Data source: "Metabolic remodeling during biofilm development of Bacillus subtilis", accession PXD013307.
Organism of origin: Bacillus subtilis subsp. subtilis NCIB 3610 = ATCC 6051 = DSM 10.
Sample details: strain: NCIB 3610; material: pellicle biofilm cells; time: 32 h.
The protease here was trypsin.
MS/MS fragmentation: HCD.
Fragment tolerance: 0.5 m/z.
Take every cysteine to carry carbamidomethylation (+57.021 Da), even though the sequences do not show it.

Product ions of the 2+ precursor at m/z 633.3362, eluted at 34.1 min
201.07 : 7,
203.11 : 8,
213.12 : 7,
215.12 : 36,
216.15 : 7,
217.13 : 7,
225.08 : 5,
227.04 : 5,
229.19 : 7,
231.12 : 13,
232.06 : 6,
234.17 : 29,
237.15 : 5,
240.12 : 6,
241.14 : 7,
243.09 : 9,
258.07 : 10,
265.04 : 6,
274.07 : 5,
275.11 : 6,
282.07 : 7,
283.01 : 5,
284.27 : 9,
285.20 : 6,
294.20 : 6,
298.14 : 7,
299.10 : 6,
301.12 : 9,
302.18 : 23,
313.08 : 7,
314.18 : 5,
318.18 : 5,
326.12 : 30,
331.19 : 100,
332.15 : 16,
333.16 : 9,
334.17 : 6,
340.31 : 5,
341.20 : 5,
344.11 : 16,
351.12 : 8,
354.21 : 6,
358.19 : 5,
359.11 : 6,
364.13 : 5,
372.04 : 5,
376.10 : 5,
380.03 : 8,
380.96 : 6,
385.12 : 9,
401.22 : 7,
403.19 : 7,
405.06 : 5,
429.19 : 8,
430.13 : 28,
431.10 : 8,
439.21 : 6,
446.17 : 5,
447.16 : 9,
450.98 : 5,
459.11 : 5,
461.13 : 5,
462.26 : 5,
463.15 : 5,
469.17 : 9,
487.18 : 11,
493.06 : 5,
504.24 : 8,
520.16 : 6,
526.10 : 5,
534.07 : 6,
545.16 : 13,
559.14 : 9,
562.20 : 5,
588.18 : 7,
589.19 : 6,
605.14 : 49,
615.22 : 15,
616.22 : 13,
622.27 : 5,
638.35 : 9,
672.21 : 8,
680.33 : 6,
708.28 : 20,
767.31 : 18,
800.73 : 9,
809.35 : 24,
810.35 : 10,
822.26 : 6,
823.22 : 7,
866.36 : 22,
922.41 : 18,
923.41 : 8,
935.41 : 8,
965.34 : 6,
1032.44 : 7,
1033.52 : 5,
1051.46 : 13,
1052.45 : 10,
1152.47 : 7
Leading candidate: LTELTYDVPSK (prob. 99%)
Modified residues: none
Intensity explained: 39%
Cleavages seen: 9 of 10
Protein: Diacylglycerol kinase (dagK, O31502)
Observed mass: 1264.658 Da
Peaks accounted for: y2 (234.17); y3 (331.19); y4 (430.13); y5 (545.16); y6 (708.28); y7 (809.35); y8 (922.41); y9 (1051.46); y10 (1152.47); b2 (215.12); b3 (344.11); b8 (935.41); b9 (1032.44); y3-H2O (313.08); b3-H2O (326.12); b4-H2O (439.21); a4 (429.19); y4 iso1 (431.10); y7 iso1 (810.35); y8 iso1 (923.41); y9 iso1 (1052.45)